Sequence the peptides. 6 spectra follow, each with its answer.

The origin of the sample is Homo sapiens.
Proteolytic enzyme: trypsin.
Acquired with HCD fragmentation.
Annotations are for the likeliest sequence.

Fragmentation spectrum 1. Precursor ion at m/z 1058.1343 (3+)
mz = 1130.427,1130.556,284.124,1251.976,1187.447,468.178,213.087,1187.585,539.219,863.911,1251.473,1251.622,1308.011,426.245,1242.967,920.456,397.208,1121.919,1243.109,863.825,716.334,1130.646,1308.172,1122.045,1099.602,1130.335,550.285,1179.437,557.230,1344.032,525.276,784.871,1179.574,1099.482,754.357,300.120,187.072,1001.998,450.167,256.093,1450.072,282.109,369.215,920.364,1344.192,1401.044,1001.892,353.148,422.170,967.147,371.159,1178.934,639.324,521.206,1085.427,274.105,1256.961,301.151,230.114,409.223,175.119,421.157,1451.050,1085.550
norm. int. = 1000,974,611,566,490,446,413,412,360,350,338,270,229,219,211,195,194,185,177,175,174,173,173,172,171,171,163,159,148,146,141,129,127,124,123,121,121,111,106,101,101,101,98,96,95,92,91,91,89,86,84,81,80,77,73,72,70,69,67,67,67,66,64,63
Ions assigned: {"175.12": "y1 +R", "426.25": "y4 +PGP", "550.29": "y10^2", "187.07": "b2 +EG", "274.11": "b3 +S", "371.16": "b4 +P", "557.23": "b6 +DA", "409.22": "y4-NH3", "256.09": "b3-H2O", "353.15": "b4-H2O", "468.18": "b5-H2O", "539.22": "b6-H2O"}
Potential peptides:
#1 EGSPDALQNPC[Carbamidomethyl]YIGTHGC[Carbamidomethyl]DTNAAC[Carbamidomethyl]RPGPR isolated at M+1 - highly likely
Theoretical neutral mass: 3170.3716 Da
Intensity explained: 15%
Bond coverage: 7 of 28

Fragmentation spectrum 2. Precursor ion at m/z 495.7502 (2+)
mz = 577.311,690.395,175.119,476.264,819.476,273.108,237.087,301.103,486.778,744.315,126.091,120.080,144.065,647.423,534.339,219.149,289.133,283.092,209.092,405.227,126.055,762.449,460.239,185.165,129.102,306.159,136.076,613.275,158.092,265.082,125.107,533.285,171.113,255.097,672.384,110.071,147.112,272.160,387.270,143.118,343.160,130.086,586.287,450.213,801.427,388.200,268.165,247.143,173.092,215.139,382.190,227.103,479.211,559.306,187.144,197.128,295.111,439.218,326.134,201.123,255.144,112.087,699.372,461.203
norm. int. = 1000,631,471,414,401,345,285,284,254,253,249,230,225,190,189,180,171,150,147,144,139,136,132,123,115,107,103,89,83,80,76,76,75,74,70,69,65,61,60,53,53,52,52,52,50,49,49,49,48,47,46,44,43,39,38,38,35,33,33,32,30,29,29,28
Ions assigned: {"175.12": "y1 +R", "306.16": "y2 +M", "405.23": "y3 +V", "476.26": "y4 +A", "577.31": "y5 +T", "690.40": "y6 +L", "301.10": "b2 +[Acetyl]-EE", "158.09": "y1-NH3", "289.13": "y2-NH3", "388.20": "y3-NH3", "559.31": "y5-H2O", "672.38": "y6-H2O", "801.43": "y7-H2O", "283.09": "b2-H2O", "144.07": "a1", "273.11": "a2", "143.12": "internal-AV-CO", "171.11": "internal-AV", "173.09": "internal-TA", "187.14": "internal-LT-CO", "197.13": "internal-LT-H2O", "215.14": "internal-LT", "272.16": "internal-TAV", "112.09": "imm R-NH3"}
Potential peptides:
#1 [Acetyl]-EELTAVMR - almost certain
Theoretical neutral mass: 989.4852 Da
Intensity explained: 51%
Bond coverage: 6 of 7

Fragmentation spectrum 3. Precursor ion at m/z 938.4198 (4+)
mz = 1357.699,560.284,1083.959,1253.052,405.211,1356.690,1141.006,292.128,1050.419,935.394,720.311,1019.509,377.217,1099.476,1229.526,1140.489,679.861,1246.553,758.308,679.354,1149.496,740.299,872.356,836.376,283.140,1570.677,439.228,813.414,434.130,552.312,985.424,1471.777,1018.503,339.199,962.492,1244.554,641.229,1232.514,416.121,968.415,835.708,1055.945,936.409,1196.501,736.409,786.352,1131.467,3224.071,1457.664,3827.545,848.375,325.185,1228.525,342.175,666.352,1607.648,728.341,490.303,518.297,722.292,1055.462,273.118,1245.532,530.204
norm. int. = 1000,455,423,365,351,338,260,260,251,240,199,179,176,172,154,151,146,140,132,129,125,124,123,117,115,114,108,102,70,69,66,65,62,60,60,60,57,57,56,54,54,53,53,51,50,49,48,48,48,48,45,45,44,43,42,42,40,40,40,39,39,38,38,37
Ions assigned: {"560.28": "y5", "720.31": "y6 +C[Carbamidomethyl]", "848.38": "y7 +Q", "935.39": "y8 +S", "1050.42": "y9 +D", "1149.50": "y10 +V", "1055.46": "y17^2", "1083.96": "y18^2 +G", "1140.49": "y19^2 +L", "1253.05": "y21^2 +PQ", "835.71": "y21^3", "434.13": "b4", "758.31": "b7 +PQV", "872.36": "b8 +N", "985.42": "b9 +I", "1099.48": "b10 +N", "1246.55": "b11 +F", "1131.47": "y10-H2O", "1244.55": "y21-NH3^2", "416.12": "b4-H2O", "641.23": "b6-H2O", "740.30": "b7-H2O", "968.42": "b9-NH3", "1228.53": "b11-H2O", "1229.53": "b11-NH3", "283.14": "internal-PGQ", "325.19": "internal-PQV", "339.20": "internal-PQL", "342.18": "internal-QVN", "439.23": "internal-PQVN", "552.31": "internal-PQVNI", "666.35": "internal-PQVNIN"}
Potential peptides:
#1 EGSC[Carbamidomethyl]PQVNINFPQLGLC[Carbamidomethyl]RDQC[Carbamidomethyl]QVDSQC[Carbamidomethyl]PGQMK - highly likely
Theoretical neutral mass: 3749.6477 Da
Intensity explained: 50%
Bond coverage: 15 of 31

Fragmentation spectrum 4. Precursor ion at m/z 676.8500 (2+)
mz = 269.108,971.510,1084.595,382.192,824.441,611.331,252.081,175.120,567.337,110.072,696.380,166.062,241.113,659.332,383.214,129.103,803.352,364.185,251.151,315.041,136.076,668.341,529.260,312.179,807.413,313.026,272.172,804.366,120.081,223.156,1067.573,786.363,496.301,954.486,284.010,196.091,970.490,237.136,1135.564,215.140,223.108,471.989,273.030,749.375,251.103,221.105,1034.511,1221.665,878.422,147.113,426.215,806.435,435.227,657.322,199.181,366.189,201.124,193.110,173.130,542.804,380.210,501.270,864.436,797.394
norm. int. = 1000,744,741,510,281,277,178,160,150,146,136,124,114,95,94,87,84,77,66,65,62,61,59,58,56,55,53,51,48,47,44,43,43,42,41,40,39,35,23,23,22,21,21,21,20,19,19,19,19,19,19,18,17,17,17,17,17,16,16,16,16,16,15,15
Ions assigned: {"175.12": "y1 +R", "312.18": "y2 +H", "383.21": "y3 +A", "496.30": "y4 +I", "567.34": "y5 +A", "696.38": "y6 +E", "824.44": "y7 +Q", "971.51": "y8 +F", "1084.60": "y9 +L", "542.80": "y9^2", "1221.67": "y10 +H", "611.33": "y10^2", "269.11": "b2 +MH", "382.19": "b3 +L", "529.26": "b4 +F", "657.32": "b5 +Q", "786.36": "b6 +E", "970.49": "b8 +AI", "366.19": "y3-NH3", "806.44": "y7-H2O", "807.41": "y7-NH3", "954.49": "y8-NH3", "1067.57": "y9-NH3", "364.19": "b3-H2O", "241.11": "a2", "501.27": "a4", "668.34": "prec-NH3^2", "223.16": "internal-HL-CO", "251.15": "internal-HL", "110.07": "imm H", "120.08": "imm F"}
Potential peptides:
#1 MHLFQEAIAHR - almost certain
Theoretical neutral mass: 1351.6819 Da
Intensity explained: 79%
Bond coverage: 10 of 10

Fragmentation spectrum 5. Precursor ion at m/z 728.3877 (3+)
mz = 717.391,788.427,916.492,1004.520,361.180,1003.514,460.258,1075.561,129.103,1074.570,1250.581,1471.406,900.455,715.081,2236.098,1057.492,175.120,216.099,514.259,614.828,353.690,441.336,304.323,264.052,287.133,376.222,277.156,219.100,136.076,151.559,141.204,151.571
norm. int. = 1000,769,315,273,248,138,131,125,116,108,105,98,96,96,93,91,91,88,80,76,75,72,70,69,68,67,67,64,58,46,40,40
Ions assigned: {"175.12": "y1 +R", "361.18": "y3 +GE", "460.26": "y4 +V", "717.39": "y7 +GSL", "788.43": "y8 +A", "916.49": "y9 +Q", "1003.51": "y10 +S", "1074.57": "y11 +A", "287.13": "y2-NH3", "216.10": "internal-SQ", "277.16": "internal-YI", "376.22": "internal-YIV", "136.08": "imm Y"}
Potential peptides:
#1 YKYIVLNSQASQAGSLVGER - highly likely
Theoretical neutral mass: 2182.1382 Da
Intensity explained: 65%
Bond coverage: 8 of 19

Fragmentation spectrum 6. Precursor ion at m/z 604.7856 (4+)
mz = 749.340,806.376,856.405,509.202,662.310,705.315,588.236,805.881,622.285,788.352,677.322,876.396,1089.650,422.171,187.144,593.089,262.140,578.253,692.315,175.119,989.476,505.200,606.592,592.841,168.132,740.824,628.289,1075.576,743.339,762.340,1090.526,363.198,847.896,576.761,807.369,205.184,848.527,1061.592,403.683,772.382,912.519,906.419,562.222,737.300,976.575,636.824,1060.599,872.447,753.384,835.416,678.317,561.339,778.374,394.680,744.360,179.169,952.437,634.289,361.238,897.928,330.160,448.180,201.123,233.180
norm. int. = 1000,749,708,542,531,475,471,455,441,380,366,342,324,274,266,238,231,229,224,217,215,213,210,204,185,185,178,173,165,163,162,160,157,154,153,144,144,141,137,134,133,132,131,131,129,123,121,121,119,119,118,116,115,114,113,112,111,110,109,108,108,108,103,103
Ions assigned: {"262.14": "y2 +DK", "422.17": "y3 +C[Carbamidomethyl]", "509.20": "y4 +S", "622.29": "y5 +I", "628.29": "y11^2", "692.32": "y12^2 +Q", "749.34": "y13^2 +N", "805.88": "y14^2 +L", "856.41": "y15^2 +T", "448.18": "b3 +RC[Carbamidomethyl]M", "505.20": "b4 +G", "705.32": "b6 +TV", "403.68": "b7^2 +T", "897.93": "b16^2", "740.82": "y13-NH3^2", "847.90": "y15-NH3^2", "588.24": "b5-H2O", "788.35": "b7-H2O", "394.68": "b7-H2O^2", "989.48": "b18-NH3^2", "677.32": "a6", "201.12": "internal-TV", "806.38": "y14^2 M+1"}
Potential peptides:
#1 RC[Carbamidomethyl]MGTVTLNQARGSFDISC[Carbamidomethyl]DK - almost certain
Theoretical neutral mass: 2415.1093 Da
Intensity explained: 53%
Bond coverage: 11 of 20